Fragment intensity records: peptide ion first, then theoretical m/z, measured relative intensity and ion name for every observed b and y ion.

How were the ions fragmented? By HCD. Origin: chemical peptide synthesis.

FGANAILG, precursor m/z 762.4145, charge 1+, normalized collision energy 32
1) 461.214,100 [b5]
2) 574.298,42 [b6]
3) 390.177,31 [b4]
4) 276.134,17 [b3]
5) 205.097,15 [b2]
6) 687.382,9 [b7]
7) 189.123,4 [y2]

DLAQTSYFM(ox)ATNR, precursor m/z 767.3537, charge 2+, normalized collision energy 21
1) 1106.494,100 [y9]
2) 1005.446,87 [y8]
3) 755.350,77 [y6]
4) 229.118,73 [b2]
5) 653.298,65 [y11++]
6) 617.780,58 [y10++]
7) 300.155,56 [b3]
8) 918.414,54 [y7]
9) 529.262,49 [b5]
10) 428.214,42 [b4]
11) 608.282,34 [y5]
12) 461.247,32 [y4]
13) 390.210,23 [y3]
14) 289.162,21 [y2]
15) 1234.552,21 [y10]
16) 616.294,15 [b6]
17) 779.357,8 [b7]
18) 1305.589,8 [y11]
19) 175.119,7 [y1]
20) 553.750,6 [y9++]
21) 926.425,6 [b8]
22) 1073.461,5 [b9]
23) 1144.498,4 [b10]
24) 709.840,3 [y12++]
25) 1245.546,3 [b11]
26) 503.227,1 [y8++]

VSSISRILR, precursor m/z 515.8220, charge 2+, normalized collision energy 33
1) 175.119,100 [y1]
2) 187.108,38 [b2]
3) 856.525,29 [b8]
4) 844.536,15 [y7]
5) 422.772,13 [y7++]
6) 401.287,12 [y3]
7) 288.203,11 [y2]
8) 630.357,9 [b6]
9) 743.441,8 [b7]
10) 274.140,7 [b3]

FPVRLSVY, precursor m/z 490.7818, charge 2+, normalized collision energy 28
1) 417.248,100 [y7++]
2) 182.081,78 [y1]
3) 833.488,64 [y7]
4) 799.482,60 [b7]
5) 736.435,47 [y6]
6) 700.414,37 [b6]
7) 350.711,18 [b6++]
8) 637.367,14 [y5]
9) 281.150,10 [y2]
10) 245.128,9 [b2]
11) 400.245,8 [b7++]
12) 344.197,4 [b3]
13) 368.721,4 [y6++]

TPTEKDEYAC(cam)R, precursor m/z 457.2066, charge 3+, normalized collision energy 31
1) 586.256,100 [y9++]
2) 406.187,62 [y3]
3) 634.782,48 [y10++]
4) 569.250,41 [y4]
5) 471.211,33 [y7++]
6) 813.320,33 [y6]
7) 199.108,24 [b2]
8) 698.293,23 [y5]
9) 335.150,21 [y2]
10) 535.732,17 [y8++]
11) 941.415,15 [y7]
12) 175.119,9 [y1]
13) 336.664,6 [b6++]
14) 1070.457,5 [y8]
15) 1171.505,5 [y9]
16) 285.129,3 [y4++]
17) 429.198,3 [b4]
18) 203.597,2 [y3++]
19) 401.185,2 [b7++]

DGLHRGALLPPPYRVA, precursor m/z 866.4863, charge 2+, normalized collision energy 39
1) 808.973,100 [y15++]
2) 799.446,77 [y7]
3) 933.526,41 [b9]
4) 1153.673,33 [y11]
5) 467.267,20 [b9++]
6) 515.793,18 [b10++]
7) 912.530,15 [y8]
8) 772.428,14 [b14++]
9) 820.442,14 [b8]
10) 702.393,13 [y6]
11) 579.300,12 [b5]
12) 410.725,11 [b8++]
13) 423.199,8 [b4]
14) 723.920,8 [y13++]